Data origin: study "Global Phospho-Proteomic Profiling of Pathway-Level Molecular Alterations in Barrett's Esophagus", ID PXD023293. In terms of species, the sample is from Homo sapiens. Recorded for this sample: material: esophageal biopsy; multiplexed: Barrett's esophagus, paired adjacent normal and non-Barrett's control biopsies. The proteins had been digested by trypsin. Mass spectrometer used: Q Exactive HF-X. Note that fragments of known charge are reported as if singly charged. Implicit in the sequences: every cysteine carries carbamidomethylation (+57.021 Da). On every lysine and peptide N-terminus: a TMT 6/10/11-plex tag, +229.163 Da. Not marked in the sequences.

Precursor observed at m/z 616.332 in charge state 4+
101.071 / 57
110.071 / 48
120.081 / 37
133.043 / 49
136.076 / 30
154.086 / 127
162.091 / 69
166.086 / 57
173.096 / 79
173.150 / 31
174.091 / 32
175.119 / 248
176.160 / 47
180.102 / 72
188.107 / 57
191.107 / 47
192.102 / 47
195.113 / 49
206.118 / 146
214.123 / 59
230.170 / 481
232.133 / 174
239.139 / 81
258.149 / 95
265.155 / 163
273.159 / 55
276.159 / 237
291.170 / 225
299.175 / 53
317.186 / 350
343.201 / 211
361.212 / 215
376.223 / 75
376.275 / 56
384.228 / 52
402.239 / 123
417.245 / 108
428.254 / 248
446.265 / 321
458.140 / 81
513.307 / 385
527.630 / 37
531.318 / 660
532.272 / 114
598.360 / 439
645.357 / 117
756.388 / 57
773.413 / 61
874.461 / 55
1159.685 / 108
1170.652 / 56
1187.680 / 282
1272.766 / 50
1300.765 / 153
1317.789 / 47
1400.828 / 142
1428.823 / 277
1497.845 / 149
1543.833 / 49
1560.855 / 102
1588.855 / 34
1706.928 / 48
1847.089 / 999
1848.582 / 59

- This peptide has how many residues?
  It contains 16 residues.

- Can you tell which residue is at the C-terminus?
  R (arginine).

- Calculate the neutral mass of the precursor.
  Taking the proton mass 1.00728 off the m/z and then multiplying by 4 gives 2461.299 Da.

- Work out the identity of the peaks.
  imm Q = 101.071; imm C(cam) = 133.043; y1 = 175.119; intact tag = 230.170; y3 = 417.245; y4 = 532.272; y5 = 645.357; y6-NH3 = 756.388; y6 = 773.413; y7 = 874.461; a6 = 1159.685; b6-NH3 = 1170.652; b6 = 1187.680; a7 = 1272.766; b7 = 1300.765; a8 = 1400.828; b8 = 1428.823; a9 = 1560.855; b9 = 1588.855

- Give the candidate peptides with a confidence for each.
  RDKEAELQCTQLDLER
Certainty: 0.99
Close rivals: n/a